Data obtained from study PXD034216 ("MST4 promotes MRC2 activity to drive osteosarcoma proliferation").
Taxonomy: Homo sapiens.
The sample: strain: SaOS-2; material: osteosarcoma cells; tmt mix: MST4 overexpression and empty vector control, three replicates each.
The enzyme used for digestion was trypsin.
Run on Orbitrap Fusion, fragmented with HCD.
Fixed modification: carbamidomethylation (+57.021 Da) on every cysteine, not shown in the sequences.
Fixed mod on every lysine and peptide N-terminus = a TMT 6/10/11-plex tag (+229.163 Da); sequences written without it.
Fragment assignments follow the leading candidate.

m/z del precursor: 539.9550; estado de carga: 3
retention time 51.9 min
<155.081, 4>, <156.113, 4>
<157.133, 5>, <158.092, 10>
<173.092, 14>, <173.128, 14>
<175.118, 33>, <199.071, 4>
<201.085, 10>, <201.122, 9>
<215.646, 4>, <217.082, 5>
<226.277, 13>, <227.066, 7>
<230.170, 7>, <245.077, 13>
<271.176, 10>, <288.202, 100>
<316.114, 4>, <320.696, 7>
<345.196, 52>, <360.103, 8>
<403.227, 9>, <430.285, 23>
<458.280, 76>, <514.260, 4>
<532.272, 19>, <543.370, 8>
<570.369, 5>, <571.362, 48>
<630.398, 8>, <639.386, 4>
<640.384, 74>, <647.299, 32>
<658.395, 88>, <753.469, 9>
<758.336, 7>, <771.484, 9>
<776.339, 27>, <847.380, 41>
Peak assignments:
175.12  y1
288.20  y2
403.23  y3
532.27  y4
647.30  y5
776.34  y6
847.38  y7
345.20  b1
458.28  b2
571.36  b3
658.40  b4
771.48  b5
158.09  y1-NH3
271.18  y2-NH3
514.26  y4-H2O
758.34  y6-H2O
640.38  b4-H2O
753.47  b5-H2O
430.29  a2
543.37  a3
630.40  a4
173.09  int(AE-CO)
173.13  int(IS-CO)
201.09  int(AE)
201.12  int(IS)
217.08  int(ED-CO)
227.07  int(ED-H2O)
245.08  int(ED)
316.11  int(AED)
360.10  int(DED)
230.17  intact tag
Candidate peptides:
- DIISIAEDEDLR: 99%
PTMs: only the fixed ones | Molecular formula: C66[13C]4H117N16[15N]O26 | Bond coverage: 11 of 11 | Source protein: X-ray repair cross-complementing protein 6 (XRCC6, P12956) | Residues: 219-230 | Species: Homo sapiens | Order not shown by the fragments: none